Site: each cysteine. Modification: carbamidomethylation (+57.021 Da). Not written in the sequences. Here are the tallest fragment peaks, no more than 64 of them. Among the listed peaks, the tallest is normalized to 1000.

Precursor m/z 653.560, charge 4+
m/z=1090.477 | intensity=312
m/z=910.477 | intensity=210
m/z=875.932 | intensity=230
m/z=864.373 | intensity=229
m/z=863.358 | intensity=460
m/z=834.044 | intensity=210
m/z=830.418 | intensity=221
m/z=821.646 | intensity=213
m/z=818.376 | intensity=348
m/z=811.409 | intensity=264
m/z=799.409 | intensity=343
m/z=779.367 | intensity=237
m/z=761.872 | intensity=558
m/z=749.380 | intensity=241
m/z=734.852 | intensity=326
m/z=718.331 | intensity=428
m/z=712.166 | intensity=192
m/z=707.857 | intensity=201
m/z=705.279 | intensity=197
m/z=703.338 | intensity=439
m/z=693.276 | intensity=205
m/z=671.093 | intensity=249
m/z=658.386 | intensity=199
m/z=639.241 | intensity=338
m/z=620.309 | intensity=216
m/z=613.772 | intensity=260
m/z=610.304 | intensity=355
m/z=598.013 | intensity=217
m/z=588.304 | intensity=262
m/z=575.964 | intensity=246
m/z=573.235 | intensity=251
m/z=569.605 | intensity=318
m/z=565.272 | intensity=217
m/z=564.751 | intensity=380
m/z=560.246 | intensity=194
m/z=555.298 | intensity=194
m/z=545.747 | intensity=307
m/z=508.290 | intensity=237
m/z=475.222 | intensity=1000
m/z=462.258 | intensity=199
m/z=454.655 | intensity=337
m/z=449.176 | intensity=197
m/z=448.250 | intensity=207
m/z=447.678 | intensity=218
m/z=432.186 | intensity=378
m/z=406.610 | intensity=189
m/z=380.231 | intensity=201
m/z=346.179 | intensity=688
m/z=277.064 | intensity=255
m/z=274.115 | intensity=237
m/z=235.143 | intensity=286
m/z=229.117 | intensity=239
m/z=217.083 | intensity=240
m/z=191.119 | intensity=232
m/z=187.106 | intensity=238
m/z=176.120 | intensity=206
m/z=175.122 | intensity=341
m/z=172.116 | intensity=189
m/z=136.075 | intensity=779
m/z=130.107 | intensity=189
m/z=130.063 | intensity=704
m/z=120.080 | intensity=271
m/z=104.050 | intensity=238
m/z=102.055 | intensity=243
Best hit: KEPEAFDWSPVVTYVCDLEGNR
Probability correct: 90%
Modifications: only the fixed ones; Molecular formula: C116H171N29O38S; Calculated monoisotopic mass: 2610.2061 Da; Share of listed intensity explained: 33%; Bond coverage: 8 of 21; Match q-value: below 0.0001; Measured neutral mass: 2610.211 Da; Order not fixed by the main ion series: K1-S9, P10-V12, T13-V15, G20-N21
Ion assignments:
y1: 175.122
y3: 346.179
y4: 475.222
y5: 588.304
y6: 703.338
y7: 863.358
y7++: 432.186
y10++: 613.772
b9: 1090.477
b9++: 545.747
b13-H2O++: 734.852
int FDW: 449.176
immonium E: 102.055
immonium F: 120.080
immonium Y: 136.075

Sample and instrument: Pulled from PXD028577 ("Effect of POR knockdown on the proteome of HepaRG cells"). Sample species: Homo sapiens. Recorded for this sample: strain: HepaRG; material: differentiated HepaRG cells. Digestion was done with trypsin. Tandem mass spectra were obtained on 6550 iFunnel Q-TOF LC/MS.